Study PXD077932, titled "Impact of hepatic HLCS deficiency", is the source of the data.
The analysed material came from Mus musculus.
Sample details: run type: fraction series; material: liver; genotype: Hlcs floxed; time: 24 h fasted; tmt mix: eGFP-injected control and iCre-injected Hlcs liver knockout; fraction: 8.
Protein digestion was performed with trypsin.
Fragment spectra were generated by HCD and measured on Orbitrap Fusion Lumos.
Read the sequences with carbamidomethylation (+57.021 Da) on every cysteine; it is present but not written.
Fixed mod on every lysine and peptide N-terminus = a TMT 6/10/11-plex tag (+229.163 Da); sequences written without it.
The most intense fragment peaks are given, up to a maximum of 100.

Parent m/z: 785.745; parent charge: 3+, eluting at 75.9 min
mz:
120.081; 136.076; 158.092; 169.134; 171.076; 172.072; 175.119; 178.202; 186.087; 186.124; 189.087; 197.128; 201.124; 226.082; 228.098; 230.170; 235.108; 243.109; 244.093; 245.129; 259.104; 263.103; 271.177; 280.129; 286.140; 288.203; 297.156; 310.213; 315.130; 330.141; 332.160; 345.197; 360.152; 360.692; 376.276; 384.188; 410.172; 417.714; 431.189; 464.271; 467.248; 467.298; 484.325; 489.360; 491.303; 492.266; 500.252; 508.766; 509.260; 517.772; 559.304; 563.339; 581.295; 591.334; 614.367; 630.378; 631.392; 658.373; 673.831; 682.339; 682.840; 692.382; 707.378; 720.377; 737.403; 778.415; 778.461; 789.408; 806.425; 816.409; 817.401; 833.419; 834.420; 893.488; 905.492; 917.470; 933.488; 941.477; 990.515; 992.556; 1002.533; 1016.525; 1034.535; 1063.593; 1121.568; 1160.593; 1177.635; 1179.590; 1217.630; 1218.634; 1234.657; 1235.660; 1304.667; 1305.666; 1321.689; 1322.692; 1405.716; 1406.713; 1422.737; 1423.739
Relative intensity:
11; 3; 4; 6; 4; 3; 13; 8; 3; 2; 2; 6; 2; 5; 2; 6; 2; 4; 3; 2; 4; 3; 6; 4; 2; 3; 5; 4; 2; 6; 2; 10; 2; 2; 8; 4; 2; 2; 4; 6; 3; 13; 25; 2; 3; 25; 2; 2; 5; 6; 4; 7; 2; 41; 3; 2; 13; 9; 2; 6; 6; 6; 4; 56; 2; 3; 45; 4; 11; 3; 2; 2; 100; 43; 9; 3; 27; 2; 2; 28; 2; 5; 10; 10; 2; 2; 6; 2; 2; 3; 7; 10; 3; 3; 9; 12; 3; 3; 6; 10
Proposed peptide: DFVENVTSGNAVDFFPVLR
Probability: 99%
Chemical formula: C105[13C]4H164N25[15N]O32
Intensity explained: 83%
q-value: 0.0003
Protein's organism: Mus musculus
Marked peaks:
175.12	y1
288.20	y2
484.33	y4
631.39	y5
778.46	y6
893.49	y7
992.56	y8
1063.59	y9
1177.64	y10
1234.66	y11
1321.69	y12
1422.74	y13
345.20	b1
492.27	b2
591.33	b3
720.38	b4
834.42	b5
933.49	b6
1034.54	b7
1121.57	b8
158.09	y1-NH3
271.18	y2-NH3
467.30	y4-NH3
614.37	y5-NH3
1217.63	y11-NH3
1304.67	y12-NH3
1405.72	y13-NH3
816.41	b5-H2O
817.40	b5-NH3
1016.53	b7-H2O
464.27	a2
563.34	a3
692.38	a4
806.43	a5
905.49	a6
169.13	internal-PV-CO
171.08	internal-TS-H2O
172.07	internal-GN
186.09	internal-NA
189.09	internal-TS
197.13	internal-PV
201.12	internal-VT
226.08	internal-EN-H2O
235.11	internal-DF-CO
243.11	internal-GNA
244.09	internal-EN
245.13	internal-FP
259.10	internal-SGN
263.10	internal-DF
286.14	internal-AVD
310.21	internal-PVL
330.14	internal-SGNA
360.15	internal-TSGN
410.17	internal-DFF
120.08	F immonium
230.17	cleaved tag
1218.63	y11-NH3 isotope
1235.66	y11 isotope
1305.67	y12-NH3 isotope
1322.69	y12 isotope
1406.71	y13-NH3 isotope
Probably co-isolated: AGSNVMQTFTFYASEDK [z=3] - y1 376.28, y2 491.30, b4 559.30, b5 658.37, y4 707.38, y5 778.42, b6 789.41, b7 917.47, y6 941.48